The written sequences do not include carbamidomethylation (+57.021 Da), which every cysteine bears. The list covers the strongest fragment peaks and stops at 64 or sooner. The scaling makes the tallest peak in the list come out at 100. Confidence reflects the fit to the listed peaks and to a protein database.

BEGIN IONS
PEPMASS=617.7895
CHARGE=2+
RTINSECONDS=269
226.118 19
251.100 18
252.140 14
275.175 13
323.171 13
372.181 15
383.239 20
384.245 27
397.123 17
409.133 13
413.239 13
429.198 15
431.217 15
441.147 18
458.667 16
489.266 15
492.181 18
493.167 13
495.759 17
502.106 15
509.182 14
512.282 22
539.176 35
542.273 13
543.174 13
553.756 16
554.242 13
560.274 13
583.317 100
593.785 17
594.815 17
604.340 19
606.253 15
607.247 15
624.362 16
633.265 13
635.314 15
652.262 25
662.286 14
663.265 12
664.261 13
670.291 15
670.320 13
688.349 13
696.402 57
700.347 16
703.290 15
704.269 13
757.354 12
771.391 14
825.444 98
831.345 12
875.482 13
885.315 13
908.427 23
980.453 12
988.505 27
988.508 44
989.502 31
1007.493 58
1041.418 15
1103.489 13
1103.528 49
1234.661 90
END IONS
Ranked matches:
#1 MDYELAEVHK (confidence 99%)
PTMs: none | Molecular formula: C54H83N13O18S | Calculated monoisotopic mass: 1233.5700 Da | Mass error: -4.5 ppm | Intensity explained: 33% | Cleavages seen: 7 of 9 | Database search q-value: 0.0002 | Protein's organism: Mus musculus | Precursor neutral mass: 1233.564 Da | Order taken from the database: V8-K10
Assigned peaks:
  383.239 y3
  413.239 int LAEV
  512.282 y4
  539.176 b4
  583.317 y5
  652.262 b5
  696.402 y6
  825.444 y7
  988.508 y8
  1103.528 y9

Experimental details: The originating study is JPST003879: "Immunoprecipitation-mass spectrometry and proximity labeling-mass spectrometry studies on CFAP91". Derived from Mus musculus. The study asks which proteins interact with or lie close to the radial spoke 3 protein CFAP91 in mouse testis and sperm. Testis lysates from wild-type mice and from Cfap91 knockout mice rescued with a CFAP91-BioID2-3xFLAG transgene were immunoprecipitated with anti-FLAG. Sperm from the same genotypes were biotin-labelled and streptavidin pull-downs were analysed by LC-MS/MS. Conditions of this sample: method: nanoLC-MS/MS, timsTOF Pro. The digest was prepared with trypsin.